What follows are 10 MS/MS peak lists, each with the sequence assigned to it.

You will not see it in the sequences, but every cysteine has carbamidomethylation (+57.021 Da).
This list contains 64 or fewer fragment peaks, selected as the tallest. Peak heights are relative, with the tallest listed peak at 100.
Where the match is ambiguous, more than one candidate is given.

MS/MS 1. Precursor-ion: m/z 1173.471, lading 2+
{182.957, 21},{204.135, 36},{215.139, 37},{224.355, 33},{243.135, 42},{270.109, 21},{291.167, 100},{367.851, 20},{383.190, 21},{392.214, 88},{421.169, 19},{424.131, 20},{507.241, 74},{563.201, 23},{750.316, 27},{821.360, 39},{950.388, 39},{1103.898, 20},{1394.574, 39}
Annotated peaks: y(2) (204.135), y(3) (291.167), y(4) (392.214), y(5) (507.241), y(7) (750.316), y(8) (821.360), y(9) (950.388), y(13) (1394.574), b(2) (243.135), b(4)-H2O (383.190), a(2) (215.139), GTFD internal (421.169)
Top candidate: IEGTFDCESNNEEANEDTSGK - 0.90
Calculated monoisotopic mass: 2344.9237 Da; Explained intensity: 78%; Stretches of unproven order: I1-E2, G3-E8, S9-E12, N15-E16, G20-K21

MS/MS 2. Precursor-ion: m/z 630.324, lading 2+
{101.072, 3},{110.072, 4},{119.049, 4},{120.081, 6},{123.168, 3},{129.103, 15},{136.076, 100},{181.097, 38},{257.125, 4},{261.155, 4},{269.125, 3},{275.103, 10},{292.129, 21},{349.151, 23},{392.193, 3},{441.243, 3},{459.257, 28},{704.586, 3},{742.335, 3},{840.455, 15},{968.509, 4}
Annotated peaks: y(2) (261.155), y(4) (459.257), y(8) (840.455), y(10) (968.509), b(2) (292.129), b(3) (349.151), y(1)-H2O (129.103), y(4)-H2O (441.243), b(2)-NH3 (275.103), QGA internal (257.125), PNG internal (269.125), imm Q (101.072), imm Y (136.076)
Top candidate: YQGAPNGLPTNK - 0.90
Calculated monoisotopic mass: 1258.6306 Da; Explained intensity: 79%; Stretches of unproven order: Y1-Q2, P5-L8, P9-T10, N11-K12

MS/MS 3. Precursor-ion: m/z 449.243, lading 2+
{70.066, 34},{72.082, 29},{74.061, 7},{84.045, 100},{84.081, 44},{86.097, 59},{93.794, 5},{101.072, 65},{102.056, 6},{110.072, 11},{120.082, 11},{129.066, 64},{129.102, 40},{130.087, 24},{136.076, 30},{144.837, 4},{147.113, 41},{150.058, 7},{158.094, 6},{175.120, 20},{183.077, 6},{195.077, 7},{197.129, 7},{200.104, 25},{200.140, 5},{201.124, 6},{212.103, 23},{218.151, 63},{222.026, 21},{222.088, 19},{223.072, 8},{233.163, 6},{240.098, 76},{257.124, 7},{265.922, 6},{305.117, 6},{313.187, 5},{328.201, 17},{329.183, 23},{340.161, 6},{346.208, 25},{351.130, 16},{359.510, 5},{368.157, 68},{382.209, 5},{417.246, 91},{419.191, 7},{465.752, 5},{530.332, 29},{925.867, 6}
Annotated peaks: y(1) (147.113), y(2) (218.151), y(3) (346.208), y(4) (417.246), y(5) (530.332), b(2) (240.098), b(3) (368.157), y(1)-H2O (129.102), y(1)-NH3 (130.087), y(2)-H2O (200.140), y(2)-NH3 (201.124), y(3)-H2O (328.201), y(3)-NH3 (329.183), b(2)-H2O (222.088), b(2)-NH3 (223.072), b(3)-NH3 (351.130), a(1) (84.045), a(2) (212.103), a(3) (340.161), AQ internal (200.104), QQ internal (257.124), QLA internal (313.187), imm K-NH3 (84.081), imm L/I (86.097), imm Q (101.072)
Top candidate: (-17.03)-QQQLAQAK - 0.99
Calculated monoisotopic mass: 896.4716 Da; Explained intensity: 73%; Stretches of unproven order: Q1-Q2

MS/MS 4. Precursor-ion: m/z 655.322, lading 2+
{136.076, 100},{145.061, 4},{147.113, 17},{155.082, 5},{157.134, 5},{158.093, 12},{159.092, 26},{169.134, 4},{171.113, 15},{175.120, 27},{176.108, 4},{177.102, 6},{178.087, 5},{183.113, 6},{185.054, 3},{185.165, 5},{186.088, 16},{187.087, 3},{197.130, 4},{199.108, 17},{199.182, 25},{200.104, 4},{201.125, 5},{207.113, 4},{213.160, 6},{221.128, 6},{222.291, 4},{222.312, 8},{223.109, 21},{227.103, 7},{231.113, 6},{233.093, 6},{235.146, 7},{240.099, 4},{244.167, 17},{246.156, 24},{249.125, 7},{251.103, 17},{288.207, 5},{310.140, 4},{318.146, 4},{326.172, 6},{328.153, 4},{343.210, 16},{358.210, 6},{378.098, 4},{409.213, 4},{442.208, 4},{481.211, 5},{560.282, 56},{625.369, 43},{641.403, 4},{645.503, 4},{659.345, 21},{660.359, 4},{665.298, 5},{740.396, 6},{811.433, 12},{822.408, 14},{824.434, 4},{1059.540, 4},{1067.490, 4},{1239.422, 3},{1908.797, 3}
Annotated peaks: y(1) (147.113), y(2) (244.167), y(3) (358.210), y(6) (625.369), y(7) (740.396), y(8) (811.433), y(10) (1059.540), b(2) (251.103), b(2)-H2O (233.093), b(4)-H2O (481.211), a(2) (223.109), imm Y (136.076)
Top candidate: YSFTADPVANPK - 0.99
Calculated monoisotopic mass: 1308.6350 Da; Explained intensity: 36%; Stretches of unproven order: Y1-S2, F3-T4, P7-A9

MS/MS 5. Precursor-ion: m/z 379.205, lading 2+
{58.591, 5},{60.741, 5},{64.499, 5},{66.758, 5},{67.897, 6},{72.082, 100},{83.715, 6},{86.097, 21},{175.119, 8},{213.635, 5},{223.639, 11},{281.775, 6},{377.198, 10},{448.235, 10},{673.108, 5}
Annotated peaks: y(1) (175.119), y(3) (377.198), y(4) (448.235), imm V (72.082)
Top candidate: (-17.03)-QVVAAMR - 0.95
Calculated monoisotopic mass: 756.3952 Da; Explained intensity: 62%; Stretches of unproven order: Q1-V3, A5-M6

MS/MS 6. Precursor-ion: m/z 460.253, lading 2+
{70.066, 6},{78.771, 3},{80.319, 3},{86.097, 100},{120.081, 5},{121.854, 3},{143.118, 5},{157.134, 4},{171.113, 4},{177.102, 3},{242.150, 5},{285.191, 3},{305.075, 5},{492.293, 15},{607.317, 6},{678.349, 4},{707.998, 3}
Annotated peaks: y(4) (492.293), y(5) (607.317), y(6) (678.349), b(3) (242.150), GL-CO internal (143.118), GL internal (171.113), imm L/I (86.097), imm F (120.081)
Top candidate: AGLADLGFR - 0.90
Calculated monoisotopic mass: 918.4923 Da; Explained intensity: 82%; Stretches of unproven order: A1-L3, L6-R9

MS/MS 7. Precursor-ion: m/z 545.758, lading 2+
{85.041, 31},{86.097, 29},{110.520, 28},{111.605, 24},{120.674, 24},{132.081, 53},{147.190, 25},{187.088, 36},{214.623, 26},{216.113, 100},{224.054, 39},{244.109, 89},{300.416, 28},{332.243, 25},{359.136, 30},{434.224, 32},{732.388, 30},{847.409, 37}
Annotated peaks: y(3) (434.224), y(6) (732.388), y(7) (847.409), b(2) (244.109), b(3) (359.136), a(2) (216.113)
Top candidate: GWDAQVVCR - 0.90
Calculated monoisotopic mass: 1089.5026 Da; Explained intensity: 47%; Stretches of unproven order: G1-W2, A4-V6, V7-R9

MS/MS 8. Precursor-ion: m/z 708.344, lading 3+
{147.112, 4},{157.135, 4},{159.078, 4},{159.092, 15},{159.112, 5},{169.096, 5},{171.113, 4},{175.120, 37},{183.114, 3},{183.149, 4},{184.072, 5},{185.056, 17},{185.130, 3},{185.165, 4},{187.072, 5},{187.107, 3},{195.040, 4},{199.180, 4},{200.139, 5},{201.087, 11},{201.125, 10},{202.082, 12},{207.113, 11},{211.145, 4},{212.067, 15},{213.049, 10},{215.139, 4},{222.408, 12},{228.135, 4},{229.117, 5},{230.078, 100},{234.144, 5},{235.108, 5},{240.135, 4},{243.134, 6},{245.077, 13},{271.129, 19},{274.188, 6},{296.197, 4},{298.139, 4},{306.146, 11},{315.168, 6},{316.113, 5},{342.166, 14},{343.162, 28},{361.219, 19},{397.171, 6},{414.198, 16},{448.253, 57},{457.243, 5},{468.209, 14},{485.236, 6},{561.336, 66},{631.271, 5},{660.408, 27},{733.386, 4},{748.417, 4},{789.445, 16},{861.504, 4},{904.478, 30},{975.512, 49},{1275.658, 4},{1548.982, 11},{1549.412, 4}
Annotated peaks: y(1) (175.120), y(2) (274.188), y(3) (361.219), y(4) (448.253), y(5) (561.336), y(6) (660.408), y(7) (789.445), y(8) (904.478), y(9) (975.512), y(13) (1275.658), b(2) (230.078), b(3) (343.162), b(4) (414.198), b(5) (485.236), b(2)-H2O (212.067), b(2)-NH3 (213.049), b(4)-NH3 (397.171), b(5)-NH3 (468.209), b(6)-NH3 (631.271), a(2) (202.082), a(3) (315.168), a(5) (457.243), IA-CO internal (157.135), EG-CO internal (159.078), SV-CO internal (159.112), SV-H2O internal (169.096), VA internal (171.113), IS-H2O internal (183.114), IA internal (185.130), EG internal (187.072), SV internal (187.107), NI-CO internal (200.139), AE internal (201.087), IS internal (201.125), AY-CO internal (207.113), NI internal (228.135), EV internal (229.117), AY internal (235.108), DE internal (245.077), AAY internal (306.146), ADE internal (316.113)
Top candidate: DNIAAYAEGGSVADEVISSVR - 0.99
Calculated monoisotopic mass: 2122.0178 Da; Explained intensity: 80%; Stretches of unproven order: D1-N2, Y6-E8, G9-V12

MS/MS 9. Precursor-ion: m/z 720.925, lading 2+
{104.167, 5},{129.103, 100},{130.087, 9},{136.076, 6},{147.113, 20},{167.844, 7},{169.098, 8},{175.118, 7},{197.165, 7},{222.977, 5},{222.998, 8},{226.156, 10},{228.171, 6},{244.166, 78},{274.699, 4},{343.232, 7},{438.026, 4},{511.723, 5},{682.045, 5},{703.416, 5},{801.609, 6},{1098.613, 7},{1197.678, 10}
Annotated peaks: y(1) (147.113), y(2) (244.166), y(3) (343.232), b(2) (228.171), b(11) (1098.613), b(12) (1197.678), y(1)-H2O (129.103), y(1)-NH3 (130.087), y(2)-H2O (226.156)
Top candidate: KVLTGESGQVVVPK - 0.90
Calculated monoisotopic mass: 1439.8348 Da; Explained intensity: 75%; Stretches of unproven order: K1-V2, L3-V11

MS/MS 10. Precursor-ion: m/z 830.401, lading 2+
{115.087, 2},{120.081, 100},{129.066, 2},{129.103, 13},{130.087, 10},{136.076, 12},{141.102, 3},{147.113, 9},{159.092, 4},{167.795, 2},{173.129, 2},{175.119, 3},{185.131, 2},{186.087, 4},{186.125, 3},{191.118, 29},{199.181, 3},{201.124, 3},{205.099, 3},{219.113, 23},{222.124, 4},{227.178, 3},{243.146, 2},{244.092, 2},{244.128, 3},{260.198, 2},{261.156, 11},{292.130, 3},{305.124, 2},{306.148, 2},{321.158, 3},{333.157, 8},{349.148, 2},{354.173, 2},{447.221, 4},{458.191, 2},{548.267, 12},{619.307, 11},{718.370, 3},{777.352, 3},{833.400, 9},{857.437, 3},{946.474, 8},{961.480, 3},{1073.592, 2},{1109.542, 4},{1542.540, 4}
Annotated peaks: y(1) (147.113), y(2) (261.156), y(4) (447.221), y(5) (548.267), y(6) (619.307), y(7) (718.370), y(8) (833.400), y(9) (946.474), y(10) (1109.542), b(2) (219.113), y(1)-H2O (129.103), y(1)-NH3 (130.087), y(2)-H2O (243.146), y(2)-NH3 (244.128), a(2) (191.118), GQ internal (186.087), FG internal (205.099), EN internal (244.092), QY internal (292.130), FGQ internal (333.157), GQY internal (349.148), imm F (120.081), imm Y (136.076)
Top candidate: AFFGQYIDVATGENK - 0.99
Calculated monoisotopic mass: 1658.7940 Da; Explained intensity: 82%; Stretches of unproven order: A1-F2, F3-Q5, G12-E13

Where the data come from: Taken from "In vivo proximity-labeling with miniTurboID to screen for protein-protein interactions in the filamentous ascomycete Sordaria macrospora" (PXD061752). In terms of species, the sample is from Sordaria macrospora. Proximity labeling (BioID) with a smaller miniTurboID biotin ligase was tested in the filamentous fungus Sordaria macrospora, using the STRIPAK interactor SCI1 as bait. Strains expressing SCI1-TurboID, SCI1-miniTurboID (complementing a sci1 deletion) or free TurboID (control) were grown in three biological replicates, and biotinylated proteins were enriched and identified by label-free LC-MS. Mycelium grown 3 days in BMM, biotin pulse; lysis, Strep-Tactin affinity capture of biotinylated proteins, SDS-PAGE, in-gel trypsin digestion, C18 StageTips; nanoLC C18 on Q Exactive HF, data-dependent top10 HCD; MaxQuant LFQ. Proteins were cut into peptides with trypsin. Analysis was carried out on Q Exactive HF. Fragments with a clear isotope pattern were recalculated as singly charged ions.